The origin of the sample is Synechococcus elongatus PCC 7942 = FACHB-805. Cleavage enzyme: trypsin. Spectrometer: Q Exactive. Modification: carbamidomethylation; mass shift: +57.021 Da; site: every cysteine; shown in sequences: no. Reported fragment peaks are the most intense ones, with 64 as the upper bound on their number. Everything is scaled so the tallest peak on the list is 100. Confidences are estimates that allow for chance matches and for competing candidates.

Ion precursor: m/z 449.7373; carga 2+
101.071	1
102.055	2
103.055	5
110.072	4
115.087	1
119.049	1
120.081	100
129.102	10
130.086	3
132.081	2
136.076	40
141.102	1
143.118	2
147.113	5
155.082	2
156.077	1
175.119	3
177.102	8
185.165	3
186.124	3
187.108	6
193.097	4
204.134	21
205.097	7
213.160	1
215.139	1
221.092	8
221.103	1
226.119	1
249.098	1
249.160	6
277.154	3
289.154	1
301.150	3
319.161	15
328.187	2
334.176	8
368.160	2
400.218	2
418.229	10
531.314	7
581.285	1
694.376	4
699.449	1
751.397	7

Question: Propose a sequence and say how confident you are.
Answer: FGYLVDGK (near certain)

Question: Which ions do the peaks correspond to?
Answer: y1 147.11, y2 204.13, y3 319.16, y4 418.23, y5 531.31, y6 694.38, y7 751.40, b2 205.10, b3 368.16, y1-H2O 129.10, y1-NH3 130.09, y2-H2O 186.12, y2-NH3 187.11, y3-H2O 301.15, y4-H2O 400.22, a2 177.10, int. LV-CO 185.17, int. GY-CO 193.10, int. LV 213.16, int. GY 221.09, int. YL-CO 249.16, int. YL 277.15, int. LVD 328.19, int. GYL 334.18, immonium F 120.08, immonium Y 136.08

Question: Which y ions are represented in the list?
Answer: y1, y2, y3, y4, y5, y6 and y7.